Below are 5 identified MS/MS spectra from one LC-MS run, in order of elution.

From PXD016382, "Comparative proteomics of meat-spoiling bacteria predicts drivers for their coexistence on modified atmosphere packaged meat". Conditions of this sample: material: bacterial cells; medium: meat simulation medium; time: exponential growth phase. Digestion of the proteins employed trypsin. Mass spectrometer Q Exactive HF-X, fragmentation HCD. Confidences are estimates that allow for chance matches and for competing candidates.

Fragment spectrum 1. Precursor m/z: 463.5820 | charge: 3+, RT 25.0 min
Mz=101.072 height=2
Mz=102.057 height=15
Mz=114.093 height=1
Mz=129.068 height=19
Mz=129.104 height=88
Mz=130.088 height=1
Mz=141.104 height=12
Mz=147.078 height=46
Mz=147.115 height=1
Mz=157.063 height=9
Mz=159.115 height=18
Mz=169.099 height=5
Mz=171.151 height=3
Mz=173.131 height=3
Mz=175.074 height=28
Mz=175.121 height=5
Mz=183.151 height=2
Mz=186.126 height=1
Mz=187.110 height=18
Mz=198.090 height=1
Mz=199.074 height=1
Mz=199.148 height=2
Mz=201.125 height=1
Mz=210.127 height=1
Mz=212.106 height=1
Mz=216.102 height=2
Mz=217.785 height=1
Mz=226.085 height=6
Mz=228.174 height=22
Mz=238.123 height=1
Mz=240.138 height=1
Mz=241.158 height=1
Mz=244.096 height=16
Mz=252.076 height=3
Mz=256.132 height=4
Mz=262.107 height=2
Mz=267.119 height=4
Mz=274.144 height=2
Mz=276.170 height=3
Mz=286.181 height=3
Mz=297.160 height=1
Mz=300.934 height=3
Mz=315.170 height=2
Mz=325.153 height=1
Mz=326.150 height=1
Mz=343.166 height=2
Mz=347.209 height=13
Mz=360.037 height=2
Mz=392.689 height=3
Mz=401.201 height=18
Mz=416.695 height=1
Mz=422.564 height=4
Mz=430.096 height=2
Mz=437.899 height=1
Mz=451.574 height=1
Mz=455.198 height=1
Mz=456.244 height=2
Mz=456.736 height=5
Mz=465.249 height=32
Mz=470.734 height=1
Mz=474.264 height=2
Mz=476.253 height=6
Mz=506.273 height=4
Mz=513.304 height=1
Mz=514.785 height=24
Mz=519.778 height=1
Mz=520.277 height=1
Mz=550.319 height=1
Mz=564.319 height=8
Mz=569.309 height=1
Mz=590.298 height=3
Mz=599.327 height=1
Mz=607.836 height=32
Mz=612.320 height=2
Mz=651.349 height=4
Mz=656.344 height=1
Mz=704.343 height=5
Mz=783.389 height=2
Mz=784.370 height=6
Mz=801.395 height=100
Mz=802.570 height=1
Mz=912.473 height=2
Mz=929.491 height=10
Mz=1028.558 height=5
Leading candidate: SSSVVKPNNEATR
Probability correct: 99%
Competing matches: none found
Mods: none | Protein: Large ribosomal subunit protein uL30 (rpmD, A0AB35G0S4) | Protein's organism: Leuconostoc gelidum | Observed mass: 1387.724 Da
Peak identities: 175.121 [y1 +R], 276.170 [y2 +T], 347.209 [y3 +A], 476.253 [y4 +E], 590.298 [y5 +N], 704.343 [y6 +N], 801.395 [y7 +P], 401.201 [y7^2+], 929.491 [y8 +K], 465.249 [y8^2+], 1028.558 [y9 +V], 514.785 [y9^2+], 564.319 [y10^2+ +V], 607.836 [y11^2+ +S], 651.349 [y12^2+ +S], 175.074 [b2 +SS], 262.107 [b3 +S], 783.389 [y7-H2O], 784.370 [y7-NH3], 392.689 [y7-NH3^2+], 912.473 [y8-NH3], 456.244 [y8-H2O^2+], 456.736 [y8-NH3^2+], 506.273 [y9-NH3^2+], 599.327 [y11-NH3^2+], 157.063 [b2-H2O], 244.096 [b3-H2O], 343.166 [b4-H2O], 147.078 [a2], 159.115 [int(SV-CO)], 169.099 [int(SV-H2O)], 171.151 [int(VV-CO)], 187.110 [int(SV)], 199.148 [int(VV)], 212.106 [int(PN)], 228.174 [int(VK)], 256.132 [int(SSV-H2O)], 274.144 [int(SSV)], 286.181 [int(SVV)], 326.150 [int(PNN)], 102.057 [imm E]

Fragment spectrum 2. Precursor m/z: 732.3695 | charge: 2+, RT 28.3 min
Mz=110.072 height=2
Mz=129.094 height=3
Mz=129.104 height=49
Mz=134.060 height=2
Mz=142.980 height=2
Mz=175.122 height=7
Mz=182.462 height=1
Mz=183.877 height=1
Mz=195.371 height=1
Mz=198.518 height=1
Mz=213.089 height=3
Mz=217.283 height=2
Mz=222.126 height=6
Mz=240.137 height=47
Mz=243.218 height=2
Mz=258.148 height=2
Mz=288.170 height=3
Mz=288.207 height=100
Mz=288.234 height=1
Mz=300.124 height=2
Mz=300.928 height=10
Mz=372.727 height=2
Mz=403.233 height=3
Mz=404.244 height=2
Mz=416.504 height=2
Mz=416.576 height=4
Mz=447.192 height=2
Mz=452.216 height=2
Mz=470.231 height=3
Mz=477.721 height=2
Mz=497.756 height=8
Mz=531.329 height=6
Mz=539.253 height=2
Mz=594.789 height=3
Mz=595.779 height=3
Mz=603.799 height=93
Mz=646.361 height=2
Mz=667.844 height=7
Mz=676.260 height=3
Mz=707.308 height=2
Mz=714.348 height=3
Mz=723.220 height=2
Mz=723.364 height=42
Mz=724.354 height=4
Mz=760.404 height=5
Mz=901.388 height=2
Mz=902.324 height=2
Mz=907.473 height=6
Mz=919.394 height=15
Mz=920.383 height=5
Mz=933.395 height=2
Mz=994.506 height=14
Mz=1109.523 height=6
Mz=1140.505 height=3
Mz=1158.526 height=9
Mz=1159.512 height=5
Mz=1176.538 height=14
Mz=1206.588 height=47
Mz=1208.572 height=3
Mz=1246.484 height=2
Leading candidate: EKPDSFNDKDIR
Probability correct: 99%
Competing matches: none found
Mods: none | Observed mass: 1462.724 Da
Peak identities: 175.122 [y1 +R], 288.207 [y2 +I], 403.233 [y3 +D], 531.329 [y4 +K], 646.361 [y5 +D], 760.404 [y6 +N], 907.473 [y7 +F], 994.506 [y8 +S], 497.756 [y8^2+], 1109.523 [y9 +D], 1206.588 [y10 +P], 603.799 [y10^2+], 667.844 [y11^2+ +K], 258.148 [b2 +EK], 470.231 [b4 +PD], 933.395 [b8], 1176.538 [b10 +KD], 594.789 [y10-H2O^2+], 240.137 [b2-H2O], 452.216 [b4-H2O], 539.253 [b5-H2O], 1158.526 [b10-H2O], 1159.512 [b10-NH3], 723.364 [precursor-H2O^2+], 213.089 [int(PD)], 300.124 [int(PDS)], 447.192 [int(PDSF)], 676.260 [int(PDSFND)]

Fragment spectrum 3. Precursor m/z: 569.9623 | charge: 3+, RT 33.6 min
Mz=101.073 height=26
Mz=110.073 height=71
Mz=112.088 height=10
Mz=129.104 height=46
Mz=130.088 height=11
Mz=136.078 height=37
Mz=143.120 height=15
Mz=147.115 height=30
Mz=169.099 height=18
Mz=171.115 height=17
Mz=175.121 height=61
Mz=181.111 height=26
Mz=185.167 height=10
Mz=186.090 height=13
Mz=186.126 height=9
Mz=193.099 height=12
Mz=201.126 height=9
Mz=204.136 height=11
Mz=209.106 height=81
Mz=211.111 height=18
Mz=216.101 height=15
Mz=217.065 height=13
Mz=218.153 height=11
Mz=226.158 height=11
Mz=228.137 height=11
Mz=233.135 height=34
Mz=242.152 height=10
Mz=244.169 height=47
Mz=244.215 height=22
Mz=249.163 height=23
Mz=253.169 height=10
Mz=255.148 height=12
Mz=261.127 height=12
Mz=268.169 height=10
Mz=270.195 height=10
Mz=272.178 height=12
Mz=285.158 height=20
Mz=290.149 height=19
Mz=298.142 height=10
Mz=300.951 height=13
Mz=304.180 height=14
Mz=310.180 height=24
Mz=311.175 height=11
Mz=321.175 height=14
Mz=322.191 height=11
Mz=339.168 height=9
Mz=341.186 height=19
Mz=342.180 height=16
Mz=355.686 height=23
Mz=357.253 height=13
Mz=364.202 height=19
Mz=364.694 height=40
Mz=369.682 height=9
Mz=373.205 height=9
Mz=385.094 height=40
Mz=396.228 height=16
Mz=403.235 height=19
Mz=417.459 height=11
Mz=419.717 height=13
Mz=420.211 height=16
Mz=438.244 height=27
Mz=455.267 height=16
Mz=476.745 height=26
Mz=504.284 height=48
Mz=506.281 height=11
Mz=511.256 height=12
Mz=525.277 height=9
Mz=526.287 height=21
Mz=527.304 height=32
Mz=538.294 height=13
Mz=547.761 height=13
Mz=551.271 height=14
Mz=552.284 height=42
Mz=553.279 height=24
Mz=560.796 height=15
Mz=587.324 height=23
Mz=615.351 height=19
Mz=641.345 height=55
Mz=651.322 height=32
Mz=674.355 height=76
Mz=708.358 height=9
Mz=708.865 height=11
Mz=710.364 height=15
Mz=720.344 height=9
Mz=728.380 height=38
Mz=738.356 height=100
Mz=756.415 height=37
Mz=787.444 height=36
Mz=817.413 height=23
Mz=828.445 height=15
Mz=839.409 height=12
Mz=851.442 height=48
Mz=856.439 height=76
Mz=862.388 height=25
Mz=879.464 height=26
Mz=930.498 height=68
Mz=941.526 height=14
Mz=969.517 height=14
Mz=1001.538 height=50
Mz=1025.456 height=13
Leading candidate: LREQNSQLSM[Oxidation]TLDR picked at isotope +1
Probability correct: 99%
Competing matches: none found
Mods: oxidation on M10 | Protein: Septation ring formation regulator EzrA (ezrA, A0A9Q3SX19) | Protein's organism: Leuconostoc gasicomitatum | Observed mass: 1706.865 Da (M+1 peak)
Peak identities: 175.121 [y1 +R], 290.149 [y2 +D], 403.235 [y3 +L], 504.284 [y4 +T], 651.322 [y5 +M[Oxidation]], 738.356 [y6 +S], 369.682 [y6^2+], 851.442 [y7 +L], 270.195 [b2 +LR], 527.304 [b4 +EQ], 641.345 [b5 +N], 321.175 [b5^2+], 728.380 [b6 +S], 364.694 [b6^2+], 856.439 [b7 +Q], 969.517 [b8 +L], 587.324 [y5-CH4SO], 674.355 [y6-CH4SO], 720.344 [y6-H2O], 787.444 [y7-CH4SO], 253.169 [b2-NH3], 255.148 [b4-H2O^2+], 710.364 [b6-H2O], 355.686 [b6-H2O^2+], 839.409 [b7-NH3], 419.717 [b7-H2O^2+], 420.211 [b7-NH3^2+], 828.445 [a7], 941.526 [a8], 101.073 [imm Q], 112.088 [imm R-NH3]

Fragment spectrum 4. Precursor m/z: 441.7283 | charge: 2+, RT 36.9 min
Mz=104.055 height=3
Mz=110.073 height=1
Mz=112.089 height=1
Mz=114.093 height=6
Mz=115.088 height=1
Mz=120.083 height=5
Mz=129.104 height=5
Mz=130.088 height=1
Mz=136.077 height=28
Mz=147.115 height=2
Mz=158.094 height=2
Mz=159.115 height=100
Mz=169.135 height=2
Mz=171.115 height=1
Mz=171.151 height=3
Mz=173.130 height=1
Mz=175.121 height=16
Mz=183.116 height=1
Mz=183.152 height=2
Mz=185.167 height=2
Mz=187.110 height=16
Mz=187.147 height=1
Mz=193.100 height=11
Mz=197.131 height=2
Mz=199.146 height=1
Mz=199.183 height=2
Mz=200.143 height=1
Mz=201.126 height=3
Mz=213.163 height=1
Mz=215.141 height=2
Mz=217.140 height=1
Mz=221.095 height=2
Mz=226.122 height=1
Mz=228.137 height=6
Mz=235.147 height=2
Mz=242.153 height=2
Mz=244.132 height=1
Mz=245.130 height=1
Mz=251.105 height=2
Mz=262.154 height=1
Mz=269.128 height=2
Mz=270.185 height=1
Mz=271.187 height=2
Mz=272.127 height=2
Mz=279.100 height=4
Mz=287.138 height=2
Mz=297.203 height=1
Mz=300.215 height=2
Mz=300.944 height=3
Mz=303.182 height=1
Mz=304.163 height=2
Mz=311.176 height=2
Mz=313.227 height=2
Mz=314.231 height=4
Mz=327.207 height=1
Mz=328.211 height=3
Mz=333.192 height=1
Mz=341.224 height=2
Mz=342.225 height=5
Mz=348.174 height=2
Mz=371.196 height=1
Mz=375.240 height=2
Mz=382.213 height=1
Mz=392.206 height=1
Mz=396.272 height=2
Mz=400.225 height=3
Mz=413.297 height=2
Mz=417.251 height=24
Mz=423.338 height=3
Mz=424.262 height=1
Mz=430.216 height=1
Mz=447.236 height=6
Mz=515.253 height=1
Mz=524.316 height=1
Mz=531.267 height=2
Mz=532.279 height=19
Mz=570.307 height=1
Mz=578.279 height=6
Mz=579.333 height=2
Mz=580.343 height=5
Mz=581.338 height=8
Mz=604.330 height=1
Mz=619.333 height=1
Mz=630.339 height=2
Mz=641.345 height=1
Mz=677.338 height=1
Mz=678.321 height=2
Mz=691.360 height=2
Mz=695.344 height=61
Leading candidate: SVYDLER picked at isotope +1
Probability correct: 98%
Competing matches: none found
Mods: none | Observed mass: 881.442 Da (M+1 peak)
Peak identities: 175.121 [y1 +R], 304.163 [y2 +E], 417.251 [y3 +L], 532.279 [y4 +D], 695.344 [y5 +Y], 348.174 [y5^2+], 187.110 [b2 +SV], 158.094 [y1-NH3], 287.138 [y2-NH3], 400.225 [y3-NH3], 515.253 [y4-NH3], 677.338 [y5-H2O], 678.321 [y5-NH3], 159.115 [a2], 251.105 [int(YD-CO)], 279.100 [int(YD)], 112.089 [imm R-NH3], 136.077 [imm Y]

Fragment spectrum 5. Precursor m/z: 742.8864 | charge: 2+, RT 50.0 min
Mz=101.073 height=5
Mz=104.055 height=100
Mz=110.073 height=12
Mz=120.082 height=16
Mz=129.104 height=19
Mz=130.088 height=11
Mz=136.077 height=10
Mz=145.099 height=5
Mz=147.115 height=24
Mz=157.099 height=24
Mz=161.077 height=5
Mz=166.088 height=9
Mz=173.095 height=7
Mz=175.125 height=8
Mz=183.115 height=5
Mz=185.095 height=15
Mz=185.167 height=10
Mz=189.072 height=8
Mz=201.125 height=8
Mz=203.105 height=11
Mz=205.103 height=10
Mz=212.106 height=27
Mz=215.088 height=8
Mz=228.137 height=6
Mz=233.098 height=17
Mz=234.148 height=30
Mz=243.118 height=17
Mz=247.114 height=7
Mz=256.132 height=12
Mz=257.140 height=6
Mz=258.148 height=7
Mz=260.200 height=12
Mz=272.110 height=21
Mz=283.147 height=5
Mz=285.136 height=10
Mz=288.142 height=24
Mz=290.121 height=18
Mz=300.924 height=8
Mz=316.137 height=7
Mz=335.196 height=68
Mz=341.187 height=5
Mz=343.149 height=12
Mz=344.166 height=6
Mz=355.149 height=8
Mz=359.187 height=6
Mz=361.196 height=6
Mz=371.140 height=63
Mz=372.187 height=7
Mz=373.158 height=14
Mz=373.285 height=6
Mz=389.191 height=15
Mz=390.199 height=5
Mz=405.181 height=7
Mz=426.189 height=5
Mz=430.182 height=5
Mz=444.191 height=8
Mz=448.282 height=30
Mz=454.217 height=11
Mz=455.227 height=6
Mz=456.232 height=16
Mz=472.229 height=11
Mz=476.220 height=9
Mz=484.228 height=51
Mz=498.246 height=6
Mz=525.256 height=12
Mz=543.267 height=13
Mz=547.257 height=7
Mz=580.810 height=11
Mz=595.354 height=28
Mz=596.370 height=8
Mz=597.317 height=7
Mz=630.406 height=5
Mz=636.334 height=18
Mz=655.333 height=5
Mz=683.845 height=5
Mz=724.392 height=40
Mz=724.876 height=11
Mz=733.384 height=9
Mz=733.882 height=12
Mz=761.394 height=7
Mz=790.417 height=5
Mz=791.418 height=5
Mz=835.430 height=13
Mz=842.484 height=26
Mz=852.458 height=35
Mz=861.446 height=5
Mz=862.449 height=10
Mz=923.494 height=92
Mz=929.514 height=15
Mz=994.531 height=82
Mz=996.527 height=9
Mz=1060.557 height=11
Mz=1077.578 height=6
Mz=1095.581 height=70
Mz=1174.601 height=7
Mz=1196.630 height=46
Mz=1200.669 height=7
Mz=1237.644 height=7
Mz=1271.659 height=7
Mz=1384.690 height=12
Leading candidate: VGMTTAAQEFITSK picked at isotope +1
Probability correct: 99%
Competing matches: none found
Mods: none | Protein: Coenzyme A biosynthesis bifunctional protein CoaBC (coaBC, A0ABM9V152) | Protein's organism: Leuconostoc gasicomitatum | Observed mass: 1483.758 Da (M+1 peak)
Peak identities: 147.115 [y1 +K], 234.148 [y2 +S], 335.196 [y3 +T], 448.282 [y4 +I], 595.354 [y5 +F], 724.392 [y6 +E], 852.458 [y7 +Q], 923.494 [y8 +A], 994.531 [y9 +A], 1095.581 [y10 +T], 1196.630 [y11 +T], 1384.690 [y13 +GM], 157.099 [b2 +VG], 288.142 [b3 +M], 389.191 [b4 +T], 130.088 [y1-NH3], 835.430 [y7-NH3], 1077.578 [y10-H2O], 655.333 [y12-H2O^2+], 683.845 [y13-H2O^2+], 472.229 [b5-H2O], 543.267 [b6-H2O], 129.104 [a2], 361.196 [a4], 733.384 [precursor-H2O^2+], 145.099 [int(TA-CO)], 161.077 [int(GM-CO)], 173.095 [int(TA)], 185.095 [int(TT-H2O)], 189.072 [int(GM)], 203.105 [int(TT)], 205.103 [int(MT-CO)], 215.088 [int(MT-H2O)], 233.098 [int(MT)], 272.110 [int(GMT-H2O)], 290.121 [int(GMT)], 405.181 [int(QEF)], 476.220 [int(AQEF)], 101.073 [imm Q], 104.055 [imm M], 120.082 [imm F], 733.882 [precursor-H2O^2+ M+1]